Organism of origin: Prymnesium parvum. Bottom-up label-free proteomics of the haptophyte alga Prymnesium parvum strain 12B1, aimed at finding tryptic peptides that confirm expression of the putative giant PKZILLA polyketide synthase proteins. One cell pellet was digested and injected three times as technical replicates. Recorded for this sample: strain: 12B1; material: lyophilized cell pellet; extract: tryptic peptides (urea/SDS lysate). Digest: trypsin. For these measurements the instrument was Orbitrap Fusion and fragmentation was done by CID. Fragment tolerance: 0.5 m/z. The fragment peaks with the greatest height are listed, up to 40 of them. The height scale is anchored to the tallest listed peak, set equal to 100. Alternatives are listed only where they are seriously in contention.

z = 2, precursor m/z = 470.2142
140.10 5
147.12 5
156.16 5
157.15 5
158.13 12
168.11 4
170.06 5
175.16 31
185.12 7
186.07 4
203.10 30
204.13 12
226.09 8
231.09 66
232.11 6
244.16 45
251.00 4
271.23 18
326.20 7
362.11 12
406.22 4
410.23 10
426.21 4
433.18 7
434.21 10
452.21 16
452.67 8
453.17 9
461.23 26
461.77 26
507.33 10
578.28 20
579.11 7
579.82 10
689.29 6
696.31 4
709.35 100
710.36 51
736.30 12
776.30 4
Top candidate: TEMATMQK
Reliability: very high
Competing matches: none found
Chemical formula: C37H66N10O14S2 | Theoretical neutral mass: 938.4201 Da | Mass error: -6.7 ppm | Explained intensity: 54% | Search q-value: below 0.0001 | Species: Prymnesium parvum | Order not fixed by the main ion series: T1-E2, M6-Q7
What each peak is: y1 = 147.12, a2 = 203.10, b2 = 231.09, b3 = 362.11, y3 = 406.22, b4 = 433.18, parent-H2O++ = 461.23, y4 = 507.33, y5 = 578.28, y5 iso1 = 579.11, y6 = 709.35, y6 iso1 = 710.36, b7-NH3 = 776.30